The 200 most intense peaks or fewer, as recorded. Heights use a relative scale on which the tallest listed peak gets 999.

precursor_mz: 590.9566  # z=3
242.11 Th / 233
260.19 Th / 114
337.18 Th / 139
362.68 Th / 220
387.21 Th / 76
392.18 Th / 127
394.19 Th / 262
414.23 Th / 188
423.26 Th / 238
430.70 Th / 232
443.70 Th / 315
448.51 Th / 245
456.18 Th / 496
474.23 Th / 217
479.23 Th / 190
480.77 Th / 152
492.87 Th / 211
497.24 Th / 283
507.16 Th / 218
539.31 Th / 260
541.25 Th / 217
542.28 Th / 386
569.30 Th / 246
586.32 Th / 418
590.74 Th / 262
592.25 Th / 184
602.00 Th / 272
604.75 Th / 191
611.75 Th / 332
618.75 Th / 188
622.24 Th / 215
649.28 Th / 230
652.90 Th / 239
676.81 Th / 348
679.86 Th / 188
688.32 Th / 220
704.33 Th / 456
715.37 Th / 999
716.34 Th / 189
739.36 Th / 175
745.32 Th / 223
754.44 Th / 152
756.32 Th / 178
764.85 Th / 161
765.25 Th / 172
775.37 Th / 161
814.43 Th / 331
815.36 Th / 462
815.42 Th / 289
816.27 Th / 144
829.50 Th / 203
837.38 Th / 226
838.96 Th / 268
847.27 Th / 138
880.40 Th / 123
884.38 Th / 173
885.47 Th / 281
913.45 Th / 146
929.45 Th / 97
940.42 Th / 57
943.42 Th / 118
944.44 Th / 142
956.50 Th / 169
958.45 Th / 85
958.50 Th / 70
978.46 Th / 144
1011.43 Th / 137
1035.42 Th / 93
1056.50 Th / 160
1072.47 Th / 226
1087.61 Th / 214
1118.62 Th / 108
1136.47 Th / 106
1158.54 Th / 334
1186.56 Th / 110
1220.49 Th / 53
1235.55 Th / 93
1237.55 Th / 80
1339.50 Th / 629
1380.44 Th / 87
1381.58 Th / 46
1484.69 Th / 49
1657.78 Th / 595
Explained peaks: y2 at 260.19, y3 at 423.26, y4 at 586.32, y5 at 715.37, y6 at 814.43, y7 at 885.47, y8 at 956.50, y13 at 1657.78, b6 at 815.36, b7^2 at 443.70, b8^2 at 479.23, b9 at 1056.50, y4-NH3 at 569.30, b8-NH3 at 940.42, int(VEY) at 392.18, int(EYY) at 456.18
Top hit: LC[+57.0215]RPC[+57.0215]QAAVEYYIK [0.99]
Elemental formula: C78H123N21O22S2
Error: -6.4 ppm
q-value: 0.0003
Protein: Transmembrane protein 201 (Tmem201, A2A8U2)
Residues: 163-176
Protein's organism: Mus musculus
Stretches of unproven order: C2-Q6, I13-K14

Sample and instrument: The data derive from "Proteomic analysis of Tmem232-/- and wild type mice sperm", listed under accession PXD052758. The sample analysed here came from Mus musculus. Sample details: material: sperm from caudal epididymis; time: 8 weeks old; multiplexed genotypes: Tmem232 knockout and wild type. Proteolytic enzyme: trypsin. The mass spectrometer used for acquisition was timsTOF Pro. Where isotope peaks gave a fragment's charge, it was converted to its singly charged m/z.